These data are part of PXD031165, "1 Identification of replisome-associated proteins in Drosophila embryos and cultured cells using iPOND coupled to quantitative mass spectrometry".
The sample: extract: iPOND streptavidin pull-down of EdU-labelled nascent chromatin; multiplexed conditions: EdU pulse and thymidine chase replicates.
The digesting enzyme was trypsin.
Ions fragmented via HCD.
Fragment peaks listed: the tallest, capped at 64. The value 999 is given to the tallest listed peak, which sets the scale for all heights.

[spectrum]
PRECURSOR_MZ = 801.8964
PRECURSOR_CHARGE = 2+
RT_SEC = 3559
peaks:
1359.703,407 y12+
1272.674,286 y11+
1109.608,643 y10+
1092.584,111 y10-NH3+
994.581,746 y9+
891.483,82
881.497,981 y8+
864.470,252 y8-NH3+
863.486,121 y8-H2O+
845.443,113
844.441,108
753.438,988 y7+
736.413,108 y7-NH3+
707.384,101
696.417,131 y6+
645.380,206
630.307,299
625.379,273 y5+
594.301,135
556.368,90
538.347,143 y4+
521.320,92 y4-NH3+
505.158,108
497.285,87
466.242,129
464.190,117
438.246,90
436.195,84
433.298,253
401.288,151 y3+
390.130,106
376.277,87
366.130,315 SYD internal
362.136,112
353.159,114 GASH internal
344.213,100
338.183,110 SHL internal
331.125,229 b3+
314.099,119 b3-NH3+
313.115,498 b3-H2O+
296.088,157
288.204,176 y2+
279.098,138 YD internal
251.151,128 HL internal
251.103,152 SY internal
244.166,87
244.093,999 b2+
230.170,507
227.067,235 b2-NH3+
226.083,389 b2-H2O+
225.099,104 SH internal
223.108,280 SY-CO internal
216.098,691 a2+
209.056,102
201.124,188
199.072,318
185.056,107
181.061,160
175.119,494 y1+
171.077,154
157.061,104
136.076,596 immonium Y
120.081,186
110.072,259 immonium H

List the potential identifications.
NESYDIQGASHLLR
Assignment confidence: 99%
Other candidates: none in contention